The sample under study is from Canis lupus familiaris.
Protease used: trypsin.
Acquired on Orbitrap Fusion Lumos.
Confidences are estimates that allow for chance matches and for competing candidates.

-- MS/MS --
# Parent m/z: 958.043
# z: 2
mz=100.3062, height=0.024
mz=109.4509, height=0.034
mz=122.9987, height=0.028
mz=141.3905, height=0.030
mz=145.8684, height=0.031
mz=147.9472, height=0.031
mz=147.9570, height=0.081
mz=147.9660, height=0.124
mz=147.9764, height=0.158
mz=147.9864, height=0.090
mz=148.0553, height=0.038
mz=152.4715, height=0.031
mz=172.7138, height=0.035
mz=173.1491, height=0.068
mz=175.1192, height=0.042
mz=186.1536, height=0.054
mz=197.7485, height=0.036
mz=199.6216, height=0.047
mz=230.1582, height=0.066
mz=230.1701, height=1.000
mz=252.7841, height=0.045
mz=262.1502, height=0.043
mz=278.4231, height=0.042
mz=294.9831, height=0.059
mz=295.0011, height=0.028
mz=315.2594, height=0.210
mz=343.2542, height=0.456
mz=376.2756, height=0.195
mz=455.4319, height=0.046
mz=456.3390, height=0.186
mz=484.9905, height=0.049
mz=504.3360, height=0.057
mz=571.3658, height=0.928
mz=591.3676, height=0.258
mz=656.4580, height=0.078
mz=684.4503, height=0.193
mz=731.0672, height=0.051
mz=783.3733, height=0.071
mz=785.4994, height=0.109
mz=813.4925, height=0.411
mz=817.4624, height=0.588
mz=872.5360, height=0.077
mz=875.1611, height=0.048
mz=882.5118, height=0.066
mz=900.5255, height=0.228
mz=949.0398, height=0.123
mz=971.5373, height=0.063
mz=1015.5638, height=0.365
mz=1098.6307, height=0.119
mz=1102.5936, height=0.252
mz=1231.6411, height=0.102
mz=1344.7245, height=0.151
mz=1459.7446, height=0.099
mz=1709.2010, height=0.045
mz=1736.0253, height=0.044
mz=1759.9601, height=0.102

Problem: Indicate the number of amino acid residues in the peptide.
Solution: 13 amino acid residues.

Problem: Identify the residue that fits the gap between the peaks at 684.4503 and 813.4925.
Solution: The gap is 129.0422, which matches glutamate (E), residue mass 129.0426.

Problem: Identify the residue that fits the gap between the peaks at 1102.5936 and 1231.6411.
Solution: The residue matching the gap of 129.0475 is glutamate (E), residue mass 129.0426.

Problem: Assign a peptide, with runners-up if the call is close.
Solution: [+229.1629]-LIDLESPTPESQK[+229.1629]
Match confidence: 99%
Runners-up: none

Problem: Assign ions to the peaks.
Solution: 230.17: whole tag, 315.26: a1, 343.25: b1, 376.28: y1, 456.34: b2, 504.34: y2, 571.37: b3, 591.37: y3, 656.46: a4, 684.45: b4, 785.50: a5, 813.49: b5, 817.46: y5, 872.54: a6, 882.51: b6-H2O, 900.53: b6, 949.04: precursor-H2O^2+, 1015.56: y7, 1098.63: b8, 1102.59: y8, 1231.64: y9, 1344.72: y10, 1459.74: y11

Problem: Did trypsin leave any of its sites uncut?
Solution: No site was missed.